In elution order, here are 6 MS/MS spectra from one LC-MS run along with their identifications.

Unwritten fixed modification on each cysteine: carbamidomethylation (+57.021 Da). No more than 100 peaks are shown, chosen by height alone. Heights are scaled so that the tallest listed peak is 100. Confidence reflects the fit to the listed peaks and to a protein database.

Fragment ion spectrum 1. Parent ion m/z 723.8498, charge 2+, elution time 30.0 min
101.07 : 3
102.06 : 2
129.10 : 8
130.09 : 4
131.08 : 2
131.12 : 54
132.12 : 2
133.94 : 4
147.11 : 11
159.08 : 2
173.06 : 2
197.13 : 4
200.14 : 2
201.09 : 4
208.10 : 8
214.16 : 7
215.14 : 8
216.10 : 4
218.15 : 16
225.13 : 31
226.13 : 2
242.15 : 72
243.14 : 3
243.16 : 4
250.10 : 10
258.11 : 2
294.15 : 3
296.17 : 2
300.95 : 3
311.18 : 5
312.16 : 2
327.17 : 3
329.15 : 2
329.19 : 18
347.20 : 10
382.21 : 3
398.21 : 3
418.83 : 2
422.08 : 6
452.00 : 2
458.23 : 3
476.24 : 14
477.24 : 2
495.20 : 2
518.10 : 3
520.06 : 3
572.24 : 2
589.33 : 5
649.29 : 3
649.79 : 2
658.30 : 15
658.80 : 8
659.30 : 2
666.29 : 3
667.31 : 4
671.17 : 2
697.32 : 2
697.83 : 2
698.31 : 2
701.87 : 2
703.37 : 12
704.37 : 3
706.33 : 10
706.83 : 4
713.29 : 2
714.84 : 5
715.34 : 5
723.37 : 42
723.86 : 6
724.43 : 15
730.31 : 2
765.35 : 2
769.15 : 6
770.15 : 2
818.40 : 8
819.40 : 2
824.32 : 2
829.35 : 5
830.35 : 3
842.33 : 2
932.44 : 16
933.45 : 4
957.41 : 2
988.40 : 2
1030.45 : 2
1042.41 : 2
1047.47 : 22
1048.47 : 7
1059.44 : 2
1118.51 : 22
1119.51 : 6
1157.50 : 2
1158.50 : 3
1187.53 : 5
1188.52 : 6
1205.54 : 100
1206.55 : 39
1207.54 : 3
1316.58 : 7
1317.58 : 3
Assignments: y11 (1205.54) | b2 (242.15) | y11+i (1206.55) | b2-NH3 (225.13) | y9 (1047.47) | y10 (1118.51) | b3 (329.19) | y2 (218.15) | y8 (932.44) | y12-H2O²⁺ (658.30) | y4 (476.24) | y6 (703.37) | y1 (147.11) | y3 (347.20) | y1-H2O (129.10) | y7 (818.40) | internal LE-CO (215.14) | y12-H2O²⁺+i (658.80) | a2 (214.16) | y9+i (1048.47) | y12-NH3 (1316.58) | y10+i (1119.51) | y11-NH3 (1188.52) | parent-H2O²⁺ (714.84) | parent-H2O²⁺+i (715.34) | y11-H2O (1187.53) | y5 (589.33) | b3-H2O (311.18) | internal QS (216.10) | y12²⁺ (667.31) | y1-NH3 (130.09) | internal EA (201.09) | y8+i (933.45) | imm Q (101.07) | internal LE (243.14) | b4-H2O (382.21) | y4-H2O (458.23) | y6+i (704.37) | y12-NH3+i (1317.58) | imm E (102.06) | y7+i (819.40) | internal SA-CO (131.08) | y12-H2O²⁺+2i (659.30) | internal SA (159.08) | b3-NH3 (312.16) | y2-H2O (200.14) | y9-NH3 (1030.45) | b2-NH3+i (226.13) | y4+i (477.24)
Interpretation: LQSADNDNLEEAK - secure, 99%
Mods: none
Elemental formula: C58H95N17O26
Source protein: 3D domain-containing protein (RAK27_02780, A0AAW9JVB1)
Location: 138-150
Order not fixed by the main ion series: none

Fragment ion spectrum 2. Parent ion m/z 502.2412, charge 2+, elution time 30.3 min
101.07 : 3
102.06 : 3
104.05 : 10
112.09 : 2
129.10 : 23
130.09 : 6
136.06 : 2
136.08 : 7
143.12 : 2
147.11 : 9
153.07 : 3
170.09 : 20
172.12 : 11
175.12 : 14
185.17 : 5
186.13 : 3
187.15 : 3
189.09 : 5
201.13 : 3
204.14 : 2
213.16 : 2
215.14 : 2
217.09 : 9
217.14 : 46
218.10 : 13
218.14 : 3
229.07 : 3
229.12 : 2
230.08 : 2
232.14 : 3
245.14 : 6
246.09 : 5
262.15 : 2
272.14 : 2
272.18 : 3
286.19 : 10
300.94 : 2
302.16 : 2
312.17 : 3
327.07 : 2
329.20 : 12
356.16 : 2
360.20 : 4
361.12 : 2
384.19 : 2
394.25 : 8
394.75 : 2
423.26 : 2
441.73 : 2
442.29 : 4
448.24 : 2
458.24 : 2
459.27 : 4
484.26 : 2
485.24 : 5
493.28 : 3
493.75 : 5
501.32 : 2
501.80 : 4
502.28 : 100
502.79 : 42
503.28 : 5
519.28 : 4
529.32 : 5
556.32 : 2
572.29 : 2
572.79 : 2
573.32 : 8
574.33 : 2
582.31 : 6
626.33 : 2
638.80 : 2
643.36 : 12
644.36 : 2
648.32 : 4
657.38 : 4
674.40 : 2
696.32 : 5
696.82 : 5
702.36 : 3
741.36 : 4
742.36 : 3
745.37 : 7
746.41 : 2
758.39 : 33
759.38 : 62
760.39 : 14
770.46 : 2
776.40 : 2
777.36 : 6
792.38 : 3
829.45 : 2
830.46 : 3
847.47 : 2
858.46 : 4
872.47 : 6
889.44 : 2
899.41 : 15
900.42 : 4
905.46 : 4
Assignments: y7 (758.39) | y1 (175.12) | a2 (218.10) | y6 (643.36) | y3 (329.20) | imm M (104.05) | b2 (246.09) | y5 (529.32) | y7-NH3 (741.36) | y4 (442.29) | b2-NH3 (229.07) | y3-NH3 (312.17) | y2 (272.18) | y6+i (644.36) | y8 (889.44) | imm R-NH3 (112.09) | b3 (361.12)
Interpretation: NMDNSIGPR - secure, 99%
Mods: none
Elemental formula: C39H66N14O15S
Source protein: Putative pre-16S rRNA nuclease (ruvX, A0AAW9K9L0)
Location: 64-72
Order not fixed by the main ion series: none
Likely co-fragmented peptide: MIGENVQGR (2+), giving y2 (232.14) | b2 (245.14) | b3 (302.16) | y3 (360.20) | y4 (459.27) | y5 (573.32) | y6 (702.36) | y7 (759.38) | y8 (872.47)

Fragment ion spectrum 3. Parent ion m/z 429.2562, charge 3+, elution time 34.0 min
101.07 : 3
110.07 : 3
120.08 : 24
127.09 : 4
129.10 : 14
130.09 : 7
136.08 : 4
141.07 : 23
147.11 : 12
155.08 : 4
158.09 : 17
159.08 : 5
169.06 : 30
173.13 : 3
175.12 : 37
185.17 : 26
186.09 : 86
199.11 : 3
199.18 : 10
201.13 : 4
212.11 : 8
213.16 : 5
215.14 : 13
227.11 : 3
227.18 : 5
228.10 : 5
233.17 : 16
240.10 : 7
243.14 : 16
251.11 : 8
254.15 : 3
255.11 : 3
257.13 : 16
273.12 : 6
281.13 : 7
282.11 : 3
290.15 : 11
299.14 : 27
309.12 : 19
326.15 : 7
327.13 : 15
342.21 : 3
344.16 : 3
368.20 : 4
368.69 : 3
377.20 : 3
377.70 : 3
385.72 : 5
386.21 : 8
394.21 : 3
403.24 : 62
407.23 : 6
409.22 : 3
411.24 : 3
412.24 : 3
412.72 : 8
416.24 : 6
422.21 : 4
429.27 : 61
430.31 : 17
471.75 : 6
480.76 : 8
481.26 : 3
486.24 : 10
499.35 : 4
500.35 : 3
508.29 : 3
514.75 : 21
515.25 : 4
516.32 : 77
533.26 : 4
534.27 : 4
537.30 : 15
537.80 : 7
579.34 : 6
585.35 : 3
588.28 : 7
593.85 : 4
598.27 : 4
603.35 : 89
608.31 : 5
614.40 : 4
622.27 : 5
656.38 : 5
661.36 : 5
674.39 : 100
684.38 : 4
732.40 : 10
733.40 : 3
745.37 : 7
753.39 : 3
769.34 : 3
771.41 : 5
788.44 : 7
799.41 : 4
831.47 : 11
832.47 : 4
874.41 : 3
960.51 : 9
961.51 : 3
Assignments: a2 (185.17) | y9²⁺ (537.30) | y1-H2O (129.10) | y1 (147.11) | y7 (831.47) | y6 (732.40) | y8 (960.51) | y3-H2O (386.21) | y8²⁺ (480.76) | y1-NH3 (130.09) | y9²⁺+i (537.80) | y8-H2O²⁺ (471.75) | y7-H2O²⁺ (407.23) | y7²⁺ (416.24) | b2 (213.16) | y5 (661.36) | y4-H2O (515.25) | y7+i (832.47) | y10²⁺ (593.85) | y4 (533.26) | y8+i (961.51) | imm Q (101.07) | y6+i (733.40) | y8²⁺+i (481.26)
Interpretation: VIIEVAKEQEK - probable, 90%
Mods: none
Elemental formula: C57H100N14O19
Source protein: Co-chaperonin GroES (groES, A0AAW9JQ77)
Location: 9-19
Order not fixed by the main ion series: E8-E10
Likely co-fragmented peptide: ANASILDR (2+), giving y1 (175.12) | b2 (186.09) | b3 (257.13) | y2 (290.15) | b4 (344.16) | y3 (403.24) | y4 (516.32) | y5 (603.35) | y6 (674.39) | y7 (788.44)

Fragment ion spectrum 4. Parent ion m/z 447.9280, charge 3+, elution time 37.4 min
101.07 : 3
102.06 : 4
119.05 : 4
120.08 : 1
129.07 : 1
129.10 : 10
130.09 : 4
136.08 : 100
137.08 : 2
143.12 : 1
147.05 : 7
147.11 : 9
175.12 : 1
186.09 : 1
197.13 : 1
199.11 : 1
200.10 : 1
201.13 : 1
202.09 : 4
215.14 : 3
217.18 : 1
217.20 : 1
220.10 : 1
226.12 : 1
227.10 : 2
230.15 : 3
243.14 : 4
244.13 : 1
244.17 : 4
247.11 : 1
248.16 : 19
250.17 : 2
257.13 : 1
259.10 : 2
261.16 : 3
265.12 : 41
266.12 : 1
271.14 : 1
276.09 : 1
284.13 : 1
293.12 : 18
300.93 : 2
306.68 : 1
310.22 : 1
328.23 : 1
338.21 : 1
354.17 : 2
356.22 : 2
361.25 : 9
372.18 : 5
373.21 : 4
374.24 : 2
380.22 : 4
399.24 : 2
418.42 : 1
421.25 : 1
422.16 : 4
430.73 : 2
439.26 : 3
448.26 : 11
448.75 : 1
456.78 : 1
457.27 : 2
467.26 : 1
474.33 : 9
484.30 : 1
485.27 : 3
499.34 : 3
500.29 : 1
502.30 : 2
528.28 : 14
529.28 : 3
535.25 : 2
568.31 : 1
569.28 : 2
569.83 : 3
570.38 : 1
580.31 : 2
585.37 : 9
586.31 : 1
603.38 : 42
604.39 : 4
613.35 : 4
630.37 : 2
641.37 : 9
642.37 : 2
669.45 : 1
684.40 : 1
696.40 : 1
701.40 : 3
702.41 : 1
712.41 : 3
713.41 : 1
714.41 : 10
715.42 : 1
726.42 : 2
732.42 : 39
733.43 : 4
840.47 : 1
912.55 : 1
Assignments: b4 (528.28) | y1-H2O (129.10) | y1 (147.11) | b5 (641.37) | y1-NH3 (130.09) | imm E (102.06) | imm Q (101.07) | b4+i (529.28) | y4-NH3 (485.27) | b6 (712.41) | y2 (261.16) | y6 (701.40) | y5 (630.37) | y4 (502.30) | b3 (399.24) | b5+i (642.37) | y3 (374.24) | y4-H2O (484.30) | a4 (500.29) | y2-NH3 (244.13) | b7 (840.47) | b6+i (713.41) | y6+i (702.41)
Interpretation: RIEELAQQLNK - probable, 90%
Mods: none
Elemental formula: C57H100N18O19
Source protein: Septation ring formation regulator EzrA (ezrA, A0AAW9JUH8)
Location: 457-467
Order not fixed by the main ion series: R1-E3
Likely co-fragmented peptide: YEELLTK (2+), giving y2 (248.16) | b2 (293.12) | y3 (361.25) | b3 (422.16) | y4 (474.33) | b4 (535.25) | y5 (603.38) | y6 (732.42)

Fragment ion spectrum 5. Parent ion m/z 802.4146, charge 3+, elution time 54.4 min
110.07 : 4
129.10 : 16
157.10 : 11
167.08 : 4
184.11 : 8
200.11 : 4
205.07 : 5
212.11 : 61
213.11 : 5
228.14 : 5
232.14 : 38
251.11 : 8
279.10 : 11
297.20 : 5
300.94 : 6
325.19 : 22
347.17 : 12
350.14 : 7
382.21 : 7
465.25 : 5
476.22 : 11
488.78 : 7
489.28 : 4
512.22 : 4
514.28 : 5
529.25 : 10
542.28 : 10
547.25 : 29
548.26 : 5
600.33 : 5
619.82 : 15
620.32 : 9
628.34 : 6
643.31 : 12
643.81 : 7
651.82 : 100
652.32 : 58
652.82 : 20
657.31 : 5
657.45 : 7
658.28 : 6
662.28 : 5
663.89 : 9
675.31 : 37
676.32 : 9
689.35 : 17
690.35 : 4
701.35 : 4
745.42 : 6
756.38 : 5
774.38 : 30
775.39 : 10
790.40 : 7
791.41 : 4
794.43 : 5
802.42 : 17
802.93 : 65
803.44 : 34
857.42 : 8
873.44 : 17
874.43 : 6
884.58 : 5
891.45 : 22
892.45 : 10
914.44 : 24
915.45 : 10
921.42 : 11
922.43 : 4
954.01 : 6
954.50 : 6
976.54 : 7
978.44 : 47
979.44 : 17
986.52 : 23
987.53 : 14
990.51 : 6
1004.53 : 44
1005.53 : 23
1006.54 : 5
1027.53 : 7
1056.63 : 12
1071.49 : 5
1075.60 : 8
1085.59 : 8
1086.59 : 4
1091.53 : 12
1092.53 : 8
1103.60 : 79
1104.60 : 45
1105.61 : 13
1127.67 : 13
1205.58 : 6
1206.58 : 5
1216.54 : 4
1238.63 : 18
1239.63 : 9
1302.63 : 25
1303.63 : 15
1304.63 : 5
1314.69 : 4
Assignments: y12²⁺ (651.82) | b10 (1103.60) | internal PN (212.11) | y12²⁺+i (652.32) | y9 (978.44) | b10+i (1104.60) | b9 (1004.53) | y2 (232.14) | y6 (675.31) | y7 (774.38) | y5 (547.25) | y12 (1302.63) | y9-CH4SO (914.44) | b9-H2O (986.52) | b9+i (1005.53) | internal PNL (325.19) | b8 (891.45) | y12²⁺+2i (652.82) | y12-CH4SO (1238.63) | b6 (689.35) | b8-H2O (873.44) | y12+i (1303.63) | y12-CH4SO²⁺ (619.82) | b9-H2O+i (987.53) | b10+2i (1105.61) | y3 (347.17) | y10 (1091.53) | y12-NH3²⁺ (643.31) | y8 (921.42) | y4 (476.22) | y9-CH4SO+i (915.45) | b8+i (892.45) | y7+i (775.39) | internal PNLGM(+15.99) (529.25) | b5 (542.28) | y12-CH4SO²⁺+i (620.32) | y6+i (676.32) | y12-CH4SO+i (1239.63) | a10 (1075.60) | y10+i (1092.53) | y8-CH4SO (857.42) | internal PN-CO (184.11) | b10-H2O (1085.59) | internal PNLG (382.21) | a9 (976.54) | b7 (790.40) | y12-NH3²⁺+i (643.81) | y10-CH4SO (1027.53) | b8-H2O+i (874.43) | y11 (1205.58) | y5+i (548.26) | a5 (514.28) | internal NL (228.14) | y6-H2O (657.31) | internal GM(+15.99) (205.07) | y11+i (1206.58) | y12+2i (1304.63) | internal PN+i (213.11) | y7-H2O (756.38) | b9+2i (1006.54) | y8+i (922.43) | y13²⁺ (701.35) | b12 (1314.69) | b7+i (791.41) | b10-H2O+i (1086.59) | b6+i (690.35) | imm H (110.07) | internal QA (200.11)
Interpretation: IGAYHFTTLVPNLGM(+15.99)VQAEDGR - secure, 99%
Mods: oxidation on M15
Elemental formula: C106H165N29O33S
Order not fixed by the main ion series: I1-H5, G21-R22

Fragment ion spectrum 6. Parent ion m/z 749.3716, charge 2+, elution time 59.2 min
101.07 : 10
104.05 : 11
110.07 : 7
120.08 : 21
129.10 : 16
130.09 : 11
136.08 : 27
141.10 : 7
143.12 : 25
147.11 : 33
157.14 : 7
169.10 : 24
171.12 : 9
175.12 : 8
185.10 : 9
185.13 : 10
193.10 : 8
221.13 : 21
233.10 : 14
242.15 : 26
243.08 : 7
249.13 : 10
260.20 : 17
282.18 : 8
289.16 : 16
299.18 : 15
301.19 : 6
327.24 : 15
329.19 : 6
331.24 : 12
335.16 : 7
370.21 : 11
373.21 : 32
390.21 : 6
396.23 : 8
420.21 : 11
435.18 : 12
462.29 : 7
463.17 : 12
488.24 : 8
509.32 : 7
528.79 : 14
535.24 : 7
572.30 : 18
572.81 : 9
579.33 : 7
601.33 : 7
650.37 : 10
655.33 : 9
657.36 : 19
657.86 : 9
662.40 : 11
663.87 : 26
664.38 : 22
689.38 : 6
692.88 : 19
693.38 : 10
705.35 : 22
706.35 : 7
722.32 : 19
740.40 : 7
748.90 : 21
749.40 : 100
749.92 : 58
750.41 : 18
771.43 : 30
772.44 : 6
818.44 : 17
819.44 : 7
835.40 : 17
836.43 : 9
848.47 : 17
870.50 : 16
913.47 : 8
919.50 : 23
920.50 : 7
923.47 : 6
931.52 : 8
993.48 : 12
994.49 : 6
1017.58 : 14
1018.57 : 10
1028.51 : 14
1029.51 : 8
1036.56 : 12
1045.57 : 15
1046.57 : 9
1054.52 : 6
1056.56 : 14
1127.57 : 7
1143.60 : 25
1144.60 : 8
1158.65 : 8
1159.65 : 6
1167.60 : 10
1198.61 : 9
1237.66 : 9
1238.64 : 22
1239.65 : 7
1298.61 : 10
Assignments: y1 (147.11) | y3 (373.21) | y7 (771.43) | imm Y (136.08) | imm F (120.08) | y8 (870.50) | y1-H2O (129.10) | y9 (1017.58) | a2 (233.10) | b4-H2O (463.17) | y1-NH3 (130.09) | imm M (104.05) | y11 (1237.66) | y4 (488.24) | b2-H2O (243.08) | y5 (601.33) | y7+i (772.44)
Interpretation: EMGYFVGILDPEK - probable, 90%
Mods: none
Elemental formula: C69H104N14O21S
Source protein: N5-carboxyaminoimidazole ribonucleotide synthase (purK, A0AAW9K4F7)
Location: 29-41
Order not fixed by the main ion series: E1-M2, G3-Y4, G7-I8, P11-E12
Likely co-fragmented peptide: GIPAINLLGIDSGEK (2+), giving b2 (171.12) | y4 (420.21) | y5 (535.24) | y7 (705.35) | y8 (818.44) | y9 (931.52) | y10 (1045.57) | y11 (1158.65)

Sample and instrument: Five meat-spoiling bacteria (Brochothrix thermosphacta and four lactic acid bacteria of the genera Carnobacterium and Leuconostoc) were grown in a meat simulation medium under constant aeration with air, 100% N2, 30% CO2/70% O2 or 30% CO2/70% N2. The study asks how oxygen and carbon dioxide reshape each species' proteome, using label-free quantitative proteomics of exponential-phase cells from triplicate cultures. Conditions of this sample: material: bacterial cells; medium: meat simulation medium; time: exponential growth phase. Digestion enzyme: trypsin. Instrument: Q Exactive HF-X (fragmentation by HCD).